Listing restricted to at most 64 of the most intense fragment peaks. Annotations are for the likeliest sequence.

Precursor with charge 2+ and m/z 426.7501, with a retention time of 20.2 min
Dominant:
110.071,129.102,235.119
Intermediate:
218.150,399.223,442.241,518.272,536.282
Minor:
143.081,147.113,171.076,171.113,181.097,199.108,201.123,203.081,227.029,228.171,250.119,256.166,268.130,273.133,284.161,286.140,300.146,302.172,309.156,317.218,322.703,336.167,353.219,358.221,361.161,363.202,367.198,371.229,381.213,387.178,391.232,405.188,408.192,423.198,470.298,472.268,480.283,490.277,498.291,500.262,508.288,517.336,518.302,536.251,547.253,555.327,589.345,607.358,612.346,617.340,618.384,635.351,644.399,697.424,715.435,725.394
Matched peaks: 110.071 imm H | 171.113 int PT-CO | 181.097 int PT-H2O | 199.108 int PT | 201.123 y2-NH3 | 218.150 y2 | 228.171 int VK | 235.119 b2 | 268.130 int PTS-H2O | 284.161 int TSI-H2O | 286.140 int PTS | 302.172 int TSI | 317.218 y3 | 336.167 b3 | 358.221 y7^2 | 399.223 int PTSI | 405.188 b4-H2O | 423.198 b4 | 498.291 int PTSIV | 508.288 a5 | 517.336 y5 | 518.272 b5-H2O | 536.282 b5 | 607.358 a6 | 617.340 b6-H2O | 618.384 y6 | 635.351 b6 | 697.424 y7-H2O | 715.435 y7
Matches:
#1 HPTSIVKA, probability 0.99
Mods: none | Bonds covered: 6 of 7 | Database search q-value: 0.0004 | From protein: Ubiquitin carboxyl-terminal hydrolase 33 (USP33, Q8TEY7) | Order not fixed by the main ion series: K7-A8

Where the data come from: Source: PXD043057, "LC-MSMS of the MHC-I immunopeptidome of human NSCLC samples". The sample was obtained from Homo sapiens. Experimental condition: material: lung tumor tissue; clinical group: non-small cell lung carcinoma; extract: MHC class I immunoprecipitation (W6/32), eluted peptides. The samples were not digested with a protease. Source instrument: orbitrap.